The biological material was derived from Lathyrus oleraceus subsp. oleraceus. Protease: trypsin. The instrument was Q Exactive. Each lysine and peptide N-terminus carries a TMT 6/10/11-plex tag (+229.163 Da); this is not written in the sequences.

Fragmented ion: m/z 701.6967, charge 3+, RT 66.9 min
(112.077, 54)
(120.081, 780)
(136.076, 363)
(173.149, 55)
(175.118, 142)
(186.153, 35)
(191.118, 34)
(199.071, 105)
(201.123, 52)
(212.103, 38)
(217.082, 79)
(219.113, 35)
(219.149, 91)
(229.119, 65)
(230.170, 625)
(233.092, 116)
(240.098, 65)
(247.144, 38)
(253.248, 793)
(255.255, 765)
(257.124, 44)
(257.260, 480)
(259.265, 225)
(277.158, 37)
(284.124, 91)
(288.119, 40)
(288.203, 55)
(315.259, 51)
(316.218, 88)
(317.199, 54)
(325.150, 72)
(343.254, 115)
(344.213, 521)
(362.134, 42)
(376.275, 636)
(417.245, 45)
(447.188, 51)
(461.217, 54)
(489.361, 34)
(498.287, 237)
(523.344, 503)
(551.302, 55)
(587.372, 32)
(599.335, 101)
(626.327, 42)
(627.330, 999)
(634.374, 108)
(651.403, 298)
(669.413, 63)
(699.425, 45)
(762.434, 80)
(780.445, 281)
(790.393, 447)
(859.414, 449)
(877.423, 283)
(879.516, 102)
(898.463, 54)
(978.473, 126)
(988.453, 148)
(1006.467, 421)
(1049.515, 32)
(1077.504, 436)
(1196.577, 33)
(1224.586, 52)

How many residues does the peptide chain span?
14 amino acid residues.

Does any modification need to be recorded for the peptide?
No, none to report.

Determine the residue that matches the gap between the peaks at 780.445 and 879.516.
Observed 99.071, residue mass 99.068, matched to valine (V).

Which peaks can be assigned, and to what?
{"376.275": "y1", "523.344": "y2", "651.403": "y3", "780.445": "y4", "879.516": "y5", "344.213": "b1", "498.287": "b3", "627.330": "b4", "790.393": "b5", "877.423": "b6", "1006.467": "b7", "1077.504": "b8", "634.374": "y3-NH3", "762.434": "y4-H2O", "859.414": "b6-H2O", "988.453": "b7-H2O", "316.218": "a1", "599.335": "a4", "978.473": "a7", "1049.515": "a8", "191.118": "int(AF-CO)", "199.071": "int(SE-H2O)", "201.123": "int(VE-CO)", "217.082": "int(SE)", "219.113": "int(AF)", "219.149": "int(FV-CO)", "229.119": "int(VE)", "247.144": "int(FV)", "284.124": "int(PGE)", "288.119": "int(SEA)", "447.188": "int(PGEY)", "120.081": "immonium F", "136.076": "immonium Y", "230.170": "intact tag"}

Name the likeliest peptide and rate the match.
1) NPGEYSEAFVEQFK | 0.99

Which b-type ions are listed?
b1, b3, b4, b5, b6, b7 and b8.